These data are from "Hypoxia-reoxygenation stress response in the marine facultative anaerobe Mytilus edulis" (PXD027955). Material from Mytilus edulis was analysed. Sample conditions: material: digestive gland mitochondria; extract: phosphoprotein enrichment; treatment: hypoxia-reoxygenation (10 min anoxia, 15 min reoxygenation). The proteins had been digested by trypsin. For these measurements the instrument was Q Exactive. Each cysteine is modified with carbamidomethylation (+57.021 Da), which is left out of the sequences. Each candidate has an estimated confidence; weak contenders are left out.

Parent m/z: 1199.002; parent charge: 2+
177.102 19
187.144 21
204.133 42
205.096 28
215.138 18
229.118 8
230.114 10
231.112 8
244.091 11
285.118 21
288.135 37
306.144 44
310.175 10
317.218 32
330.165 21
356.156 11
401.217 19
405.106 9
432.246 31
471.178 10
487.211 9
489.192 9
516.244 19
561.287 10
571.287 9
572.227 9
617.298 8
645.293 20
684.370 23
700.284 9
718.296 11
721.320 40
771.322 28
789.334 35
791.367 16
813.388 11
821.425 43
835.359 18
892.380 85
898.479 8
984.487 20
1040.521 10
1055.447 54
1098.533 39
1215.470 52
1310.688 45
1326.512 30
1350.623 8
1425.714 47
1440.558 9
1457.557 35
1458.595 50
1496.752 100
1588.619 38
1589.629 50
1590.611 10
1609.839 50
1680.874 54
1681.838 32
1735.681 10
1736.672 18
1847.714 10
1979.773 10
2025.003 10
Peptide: GFTLDQFMNQCYGNCEDLGK, 99%
PTMs: only the fixed ones | Calculated mass: 2395.9872 Da | Cleavages seen: 14 of 19 | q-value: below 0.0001
Fragment ions:
177.102 19 a2
187.144 21 internal-TL-CO
204.133 42 y2
205.096 28 b2
215.138 18 internal-TL
229.118 8 internal-LD
230.114 10 ?
231.112 8 ?
244.091 11 internal-DQ
285.118 21 ?
288.135 37 b3-H2O
306.144 44 b3
310.175 10 ?
317.218 32 y3
330.165 21 internal-TLD
356.156 11 ?
401.217 19 b4-H2O
405.106 9 internal-CED
432.246 31 y4
471.178 10 ?
487.211 9 ?
489.192 9 ?
516.244 19 b5-H2O
561.287 10 y5
571.287 9 ?
572.227 9 ?
617.298 8 ?
645.293 20 b6-NH3
684.370 23 ?
700.284 9 ?
718.296 11 ?
721.320 40 y6
771.322 28 ?
789.334 35 ?
791.367 16 b7-H2O
813.388 11 ?
821.425 43 ?
835.359 18 y7
892.380 85 y8
898.479 8 ?
984.487 20 ?
1040.521 10 ?
1055.447 54 y9
1098.533 39 ?
1215.470 52 y10
1310.688 45 ?
1326.512 30 y11-NH3
1350.623 8 ?
1425.714 47 ?
1440.558 9 y12-NH3
1457.557 35 y12
1458.595 50 ?
1496.752 100 ?
1588.619 38 y13
1589.629 50 y13 iso1
1590.611 10 ?
1609.839 50 ?
1680.874 54 ?
1681.838 32 ?
1735.681 10 y14
1736.672 18 y14 iso1
1847.714 10 ?
1979.773 10 ?
2025.003 10 ?